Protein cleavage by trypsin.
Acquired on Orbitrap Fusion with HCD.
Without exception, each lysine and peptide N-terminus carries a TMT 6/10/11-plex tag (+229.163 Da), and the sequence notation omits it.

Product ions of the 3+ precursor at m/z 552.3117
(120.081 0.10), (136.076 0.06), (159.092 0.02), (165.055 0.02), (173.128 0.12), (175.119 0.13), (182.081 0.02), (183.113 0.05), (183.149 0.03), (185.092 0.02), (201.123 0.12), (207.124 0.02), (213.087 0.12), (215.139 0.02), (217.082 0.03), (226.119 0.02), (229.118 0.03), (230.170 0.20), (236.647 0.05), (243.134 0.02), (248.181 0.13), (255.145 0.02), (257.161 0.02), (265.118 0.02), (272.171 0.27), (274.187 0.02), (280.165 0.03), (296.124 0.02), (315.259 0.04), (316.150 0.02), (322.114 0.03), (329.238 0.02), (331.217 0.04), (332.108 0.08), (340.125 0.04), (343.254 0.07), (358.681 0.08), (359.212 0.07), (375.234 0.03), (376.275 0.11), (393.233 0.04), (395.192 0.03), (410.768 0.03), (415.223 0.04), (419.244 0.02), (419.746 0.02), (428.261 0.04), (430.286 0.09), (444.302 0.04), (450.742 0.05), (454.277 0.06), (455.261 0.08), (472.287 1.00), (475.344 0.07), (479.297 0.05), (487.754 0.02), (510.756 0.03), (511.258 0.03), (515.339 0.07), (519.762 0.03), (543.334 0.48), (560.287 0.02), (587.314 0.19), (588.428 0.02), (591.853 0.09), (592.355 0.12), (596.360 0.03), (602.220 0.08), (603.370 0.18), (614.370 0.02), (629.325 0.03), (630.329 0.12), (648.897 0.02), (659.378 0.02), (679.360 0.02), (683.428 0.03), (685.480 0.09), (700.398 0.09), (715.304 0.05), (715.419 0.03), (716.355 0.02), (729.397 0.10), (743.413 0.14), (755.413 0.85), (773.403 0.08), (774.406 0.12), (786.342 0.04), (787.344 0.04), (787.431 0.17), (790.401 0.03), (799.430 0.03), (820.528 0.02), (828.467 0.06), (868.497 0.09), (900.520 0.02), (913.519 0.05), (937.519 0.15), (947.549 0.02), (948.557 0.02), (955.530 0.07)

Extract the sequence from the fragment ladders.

With a charge of 3+, the precursor at m/z 552.3117 amounts to 1653.913 Da as a neutral molecule.

In the y series, reading runs from the C-terminus and begins at water plus a proton (19.018):
y1 175.119: +156.101 = R
y2 274.187: +99.068 = V
y3 375.234: +101.047 = T
y4 472.287: +97.053 = P
y5 587.314: +115.027 = D
y6 700.398: +113.084 = L/I
y7 787.431: +87.033 = S
y8 900.520: +113.089 = L/I
Gap between the last y ion and the whole peptide (MH+): 754.40 = an open gap

Series: b; read from: N-terminus; start: a proton (1.007):
b1 343.254: +342.247 = L/I with the terminal +229.16
b3 543.334: +200.080 = a mass that would fit A + E, or C + P
b5 755.413: +212.079 = a mass that would fit D + P
b6 868.497: +113.084 = L/I
b7 955.530: +87.033 = S

Sequence with mass gaps: L<gap 200.080><gap 212.079>LSLDPTVR. Each L may be isoleucine.

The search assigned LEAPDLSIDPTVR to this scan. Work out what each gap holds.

The gap of 200.080 is EA, calculated 200.080.
The gap of 212.079 is PD, calculated 212.080.
Whole peptide: calculated 1653.914 Da, measured 1653.913.

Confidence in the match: 0.99
Identified fragments:
int(LS-CO): 173.128
y1: 175.119
int(LS-H2O): 183.113
int(PD-CO): 185.092
int(LS): 201.123
int(PD): 213.087
int(DL): 229.118
tag ion: 230.170
y4²⁺: 236.647
y2-NH3: 257.161
y2: 274.187
a1: 315.259
int(DLS): 316.150
b1: 343.254
y3: 375.234
a2: 444.302
y4-H2O: 454.277
y4-NH3: 455.261
y4: 472.287
a3: 515.339
b3: 543.334
y5: 587.314
y6: 700.398
b5: 755.413
y7: 787.431
b6: 868.497
y8: 900.520
b7-H2O: 937.519
b7: 955.530
Probably co-isolated: TVPSELGLELDPR (3+), giving y2 272.171, b2 430.286, b4 614.370, y5 629.325, b5 743.413, y7 799.430, b7 913.519